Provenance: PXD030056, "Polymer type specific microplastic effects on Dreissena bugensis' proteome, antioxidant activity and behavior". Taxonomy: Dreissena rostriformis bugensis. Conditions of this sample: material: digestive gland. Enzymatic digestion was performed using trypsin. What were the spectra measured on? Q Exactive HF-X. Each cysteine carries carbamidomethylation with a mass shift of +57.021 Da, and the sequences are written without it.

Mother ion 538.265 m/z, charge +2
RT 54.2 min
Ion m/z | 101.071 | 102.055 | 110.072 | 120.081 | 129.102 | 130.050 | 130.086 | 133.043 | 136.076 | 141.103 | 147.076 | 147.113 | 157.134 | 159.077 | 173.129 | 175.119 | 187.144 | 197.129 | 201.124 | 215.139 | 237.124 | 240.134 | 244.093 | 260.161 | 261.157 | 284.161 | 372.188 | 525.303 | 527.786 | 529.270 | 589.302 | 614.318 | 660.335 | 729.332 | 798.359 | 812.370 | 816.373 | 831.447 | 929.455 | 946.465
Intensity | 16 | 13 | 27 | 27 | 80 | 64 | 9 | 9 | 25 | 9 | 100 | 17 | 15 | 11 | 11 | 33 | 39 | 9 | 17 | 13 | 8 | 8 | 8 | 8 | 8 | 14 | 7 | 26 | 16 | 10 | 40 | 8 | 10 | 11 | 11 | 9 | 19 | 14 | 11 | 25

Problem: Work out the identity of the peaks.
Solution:
147.076  y1 +Q
260.161  y2 +L
372.188  b3 +KQD
614.318  b5 +LE
816.373  b7 +DS
929.455  b8 +L
130.050  y1-NH3
240.134  b2-NH3
798.359  b7-H2O
101.071  imm Q
102.055  imm E

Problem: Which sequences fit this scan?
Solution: KQDLEDSLQ (almost certain, 99%)

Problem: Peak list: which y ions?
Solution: y1 and y2.

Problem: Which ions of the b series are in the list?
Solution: b3, b5, b7 and b8.

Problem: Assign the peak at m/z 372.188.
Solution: The peak at m/z 372.188 is the ion b3, which here means the first 3 residues (KQD), charge 1+.